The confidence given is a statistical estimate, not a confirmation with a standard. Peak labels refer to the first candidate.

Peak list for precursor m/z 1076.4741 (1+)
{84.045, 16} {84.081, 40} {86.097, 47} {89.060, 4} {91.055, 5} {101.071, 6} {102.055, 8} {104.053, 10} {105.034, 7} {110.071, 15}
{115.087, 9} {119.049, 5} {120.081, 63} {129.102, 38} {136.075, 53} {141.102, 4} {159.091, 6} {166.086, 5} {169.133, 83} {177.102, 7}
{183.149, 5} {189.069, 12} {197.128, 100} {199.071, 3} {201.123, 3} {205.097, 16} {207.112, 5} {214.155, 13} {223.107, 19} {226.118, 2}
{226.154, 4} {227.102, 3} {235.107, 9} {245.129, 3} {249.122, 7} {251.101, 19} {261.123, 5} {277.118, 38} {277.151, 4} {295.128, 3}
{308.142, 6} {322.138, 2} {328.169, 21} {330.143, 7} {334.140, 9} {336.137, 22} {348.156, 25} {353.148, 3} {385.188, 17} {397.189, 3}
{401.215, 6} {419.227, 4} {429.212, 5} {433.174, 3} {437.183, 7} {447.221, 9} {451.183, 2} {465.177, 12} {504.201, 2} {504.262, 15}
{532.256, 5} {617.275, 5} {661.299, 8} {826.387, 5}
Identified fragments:
y1: 166.086
y2: 295.128
y7: 826.387
b2: 251.101
b3: 348.156
b4: 447.221
y2-H2O: 277.118
b4-H2O: 429.212
b6-H2O: 617.275
a2: 223.107
a4: 419.227
internal PVM: 328.169
internal GFE: 334.140
internal MGF: 336.137
internal PVMG: 385.188
internal MGFE: 465.177
internal PVMGF: 532.256
internal PVMGFE: 661.299
immonium E-H2O: 84.045
immonium E: 102.055
immonium M: 104.053
immonium F: 120.081
immonium Y: 136.075
Peptide candidates:
1. SYPVMGFEF (0.99)
Modified residues: none
Chemical formula: C52H69N9O14S
Calculated monoisotopic mass: 1075.4685 Da
Explained intensity: 42%
Species: Homo sapiens
Measured neutral mass: 1075.467 Da

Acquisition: Sample source (organism): Homo sapiens. Immunopeptidomics study profiling the HLA class I ligandome (peptides presented by HLA class I) of the colorectal cancer cell line HCT15 carrying beta-2-microglobulin (HCT15/b2m). HLA class I complexes were immunoprecipitated with the W6/32 antibody and the eluted peptides analysed by LC-MS/MS; a single run is deposited. Data were acquired on peptides that had not been treated with a protease. Note that the instrument was Q Exactive.